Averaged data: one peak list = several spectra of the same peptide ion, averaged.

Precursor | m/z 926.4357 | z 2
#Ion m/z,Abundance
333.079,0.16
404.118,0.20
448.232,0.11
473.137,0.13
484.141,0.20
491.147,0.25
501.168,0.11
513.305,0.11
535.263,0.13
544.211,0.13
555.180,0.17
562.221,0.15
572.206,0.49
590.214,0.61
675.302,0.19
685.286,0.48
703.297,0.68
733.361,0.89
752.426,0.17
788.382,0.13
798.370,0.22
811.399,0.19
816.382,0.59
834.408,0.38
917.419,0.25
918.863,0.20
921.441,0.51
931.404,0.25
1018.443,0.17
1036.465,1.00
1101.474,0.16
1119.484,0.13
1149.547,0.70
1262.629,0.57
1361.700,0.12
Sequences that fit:
1. GC(cam)DASVLLDSTPTSTAEK	secure
Elemental formula: C75H126N20O32S
Calculated monoisotopic mass: 1850.8568 Da
Bond coverage: 11 of 17
What each peak is: 333.079: b3 | 404.118: b4 | 448.232: y4 | 473.137: b5-18 | 491.147: b5 | 535.263: y5 | 562.221: a6 | 572.206: b6-18 | 590.214: b6 | 675.302: a7 | 685.286: b7-18 | 703.297: b7 | 733.361: y7 | 788.382: a8 | 798.370: b8-18 | 816.382: b8 | 834.408: y8 | 917.419: precursor-18^2 | 921.441: y9 | 931.404: b9 | 1018.443: b10 | 1036.465: y10 | 1101.474: b11-18 | 1119.484: b11 | 1149.547: y11 | 1262.629: y12 | 1361.700: y13

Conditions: The sample was prepared from Zea mays. Fragmented by CID.